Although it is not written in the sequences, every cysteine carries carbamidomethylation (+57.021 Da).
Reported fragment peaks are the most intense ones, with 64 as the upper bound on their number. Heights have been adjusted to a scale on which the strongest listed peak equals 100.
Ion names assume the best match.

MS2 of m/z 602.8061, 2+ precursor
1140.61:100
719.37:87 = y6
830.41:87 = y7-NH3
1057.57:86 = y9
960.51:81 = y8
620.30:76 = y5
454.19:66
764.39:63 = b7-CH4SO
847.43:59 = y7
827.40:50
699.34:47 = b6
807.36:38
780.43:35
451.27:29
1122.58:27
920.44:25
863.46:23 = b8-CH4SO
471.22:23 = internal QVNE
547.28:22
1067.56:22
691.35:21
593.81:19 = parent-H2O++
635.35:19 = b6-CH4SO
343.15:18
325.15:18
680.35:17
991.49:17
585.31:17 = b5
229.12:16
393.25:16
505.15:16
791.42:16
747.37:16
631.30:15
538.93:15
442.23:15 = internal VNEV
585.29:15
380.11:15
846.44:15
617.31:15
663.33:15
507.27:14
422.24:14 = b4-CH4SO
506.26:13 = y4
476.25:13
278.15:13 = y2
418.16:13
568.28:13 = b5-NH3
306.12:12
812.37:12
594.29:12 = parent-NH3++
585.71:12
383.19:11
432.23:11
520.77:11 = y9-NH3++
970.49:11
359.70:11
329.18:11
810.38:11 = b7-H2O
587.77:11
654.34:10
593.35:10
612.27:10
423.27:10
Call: M[Oxidation]PLQVNEVMK 0.99
Modified residues: oxidation on M1; Formula: C51H89N13O16S2; Precursor mass error: -1.3 ppm; Share of listed intensity explained: 47%; Cleavages seen: 7 of 9; Measured neutral mass: 1203.598 Da; Residues the ladder does not order: E7-V8, M9-K10

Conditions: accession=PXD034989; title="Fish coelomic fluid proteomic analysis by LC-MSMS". Enzyme: trypsin. Instrument used: timsTOF Pro.